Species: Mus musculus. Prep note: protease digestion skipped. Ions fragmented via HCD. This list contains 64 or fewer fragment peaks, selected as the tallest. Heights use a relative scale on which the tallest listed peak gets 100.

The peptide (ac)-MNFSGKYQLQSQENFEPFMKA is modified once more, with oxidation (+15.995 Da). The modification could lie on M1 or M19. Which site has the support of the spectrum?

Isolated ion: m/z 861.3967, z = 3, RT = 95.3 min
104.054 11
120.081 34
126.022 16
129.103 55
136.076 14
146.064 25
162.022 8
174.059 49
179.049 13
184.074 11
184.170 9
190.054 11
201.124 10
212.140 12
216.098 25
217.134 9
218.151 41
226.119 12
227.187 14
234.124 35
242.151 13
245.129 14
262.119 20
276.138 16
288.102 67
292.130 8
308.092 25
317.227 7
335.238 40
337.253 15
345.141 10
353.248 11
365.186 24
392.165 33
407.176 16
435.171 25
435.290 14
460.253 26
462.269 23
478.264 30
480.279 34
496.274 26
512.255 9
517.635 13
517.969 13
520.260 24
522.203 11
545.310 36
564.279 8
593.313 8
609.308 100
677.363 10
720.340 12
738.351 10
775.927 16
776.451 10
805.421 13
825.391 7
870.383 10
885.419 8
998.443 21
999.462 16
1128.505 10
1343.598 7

The site of modification is M19; the peptide is (ac)-MNFSGKYQLQSQENFEPFM(ox)KA. The observation of b1+ at 174.059, b2+ at 288.102 and y5+ at 609.308 is consistent with M19 and inconsistent with M1.

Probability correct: 0.99
Fragment annotation: imm(M) at 104.054, imm(F) at 120.081, imm(Y) at 136.076, a1+ at 146.064, b1+ at 174.059, y2-NH3+ at 201.124, int. QS at 216.098, int. PF-CO at 217.134, y2+ at 218.151, int. NF-CO at 234.124, int. QL at 242.151, int. PF at 245.129, int. NF at 262.119, int. M(ox)K at 276.138, b2+ at 288.102, int. YQ at 292.130, int. SQE at 345.141, y3+ at 365.186, int. PFM(ox) at 392.165, a3+ at 407.176, b3+ at 435.171, y4+ at 512.255, int. PFM(ox)K at 520.260, b4+ at 522.203, y5-CH4SO+ at 545.310, y5+ at 609.308, y6-H2O+ at 720.340, y6+ at 738.351, b7+ at 870.383, y7+ at 885.419, b8+ at 998.443, y8+ at 999.462, y9+ at 1128.505, y11+ at 1343.598